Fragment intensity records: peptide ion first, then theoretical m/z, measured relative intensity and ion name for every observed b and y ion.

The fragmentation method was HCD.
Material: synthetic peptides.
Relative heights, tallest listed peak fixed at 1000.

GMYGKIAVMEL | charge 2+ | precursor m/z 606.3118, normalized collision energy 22
(1080.522, 520) b10
(1023.554, 510) y9
(951.479, 990) b9
(860.491, 330) y8
(820.439, 1000) b8
(721.370, 310) b7
(650.333, 70) b6
(577.801, 100) y10++
(562.291, 40) y5
(540.764, 450) b10++
(537.249, 80) b5
(512.281, 320) y9++
(491.253, 110) y4
(476.243, 200) b9++
(410.723, 40) b8++
(392.185, 360) y3
(352.133, 140) b3
(261.145, 380) y2
(189.069, 210) b2
(132.102, 300) y1

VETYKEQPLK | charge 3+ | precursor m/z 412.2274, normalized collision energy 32
(1006.557, 27) y8
(905.509, 253) y7
(750.367, 27) b6
(742.446, 933) y6
(614.351, 653) y5
(568.303, 160) y9++
(503.782, 360) y8++
(485.308, 120) y4
(453.258, 333) y7++
(371.727, 253) y6++
(357.250, 933) y3
(260.197, 253) y2
(229.118, 453) b2
(147.113, 1000) y1

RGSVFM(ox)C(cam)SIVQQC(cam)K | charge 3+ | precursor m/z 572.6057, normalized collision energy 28
(1153.549, 50) b10
(1054.481, 180) b9
(1022.476, 180) y8
(941.397, 210) b8
(862.445, 250) y7
(854.365, 100) b7
(775.413, 450) y6
(705.337, 20) b12++
(694.334, 360) b6
(662.329, 1000) y5
(658.793, 20) y10++
(585.259, 40) y9++
(577.278, 20) b10++
(563.261, 390) y4
(547.299, 690) b5
(527.744, 20) b9++
(511.742, 40) y8++
(471.202, 90) b8++
(435.202, 160) y3
(427.686, 60) b7++
(400.230, 240) b4
(388.210, 20) y6++
(347.671, 560) b6++
(331.668, 80) y5++
(307.143, 160) y2
(282.134, 20) y4++
(274.153, 60) b5++
(147.113, 90) y1